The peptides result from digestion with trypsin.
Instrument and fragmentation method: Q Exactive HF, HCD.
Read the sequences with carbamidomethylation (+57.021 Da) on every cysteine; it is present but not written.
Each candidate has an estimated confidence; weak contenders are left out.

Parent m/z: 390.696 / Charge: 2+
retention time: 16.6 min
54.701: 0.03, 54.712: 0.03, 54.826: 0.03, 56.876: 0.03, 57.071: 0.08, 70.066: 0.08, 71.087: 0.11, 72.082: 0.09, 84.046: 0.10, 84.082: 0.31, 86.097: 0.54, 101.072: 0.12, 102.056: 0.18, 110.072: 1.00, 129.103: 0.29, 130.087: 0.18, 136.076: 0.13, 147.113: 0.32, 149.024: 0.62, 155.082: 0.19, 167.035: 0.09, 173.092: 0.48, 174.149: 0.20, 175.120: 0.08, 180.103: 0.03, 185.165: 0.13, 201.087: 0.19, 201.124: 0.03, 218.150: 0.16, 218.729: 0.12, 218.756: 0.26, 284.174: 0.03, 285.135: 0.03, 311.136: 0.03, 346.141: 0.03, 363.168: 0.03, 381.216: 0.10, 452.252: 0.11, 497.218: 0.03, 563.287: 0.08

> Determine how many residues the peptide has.
7 residues.

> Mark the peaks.
147.113 is y1 +K, 218.150 is y2 +A, 381.216 is y3 +Y, 452.252 is y4 +A, 201.087 is b2 +AE, 129.103 is y1-H2O, 130.087 is y1-NH3, 201.124 is y2-NH3, 563.287 is y5-NH3, 311.136 is b3-H2O, 173.092 is a2, 363.168 is int(QAY), 84.046 is imm. E-H2O, 84.082 is imm. K-NH3, 101.072 is imm. Q, 102.056 is imm. E, 136.076 is imm. Y

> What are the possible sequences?
AEQAYAK
Est. probability: 90%

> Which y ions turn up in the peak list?
y1, y2, y3 and y4.

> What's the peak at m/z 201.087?
The signal at m/z 201.087 is annotated b2: the first 2 residues (AE), charge 1+.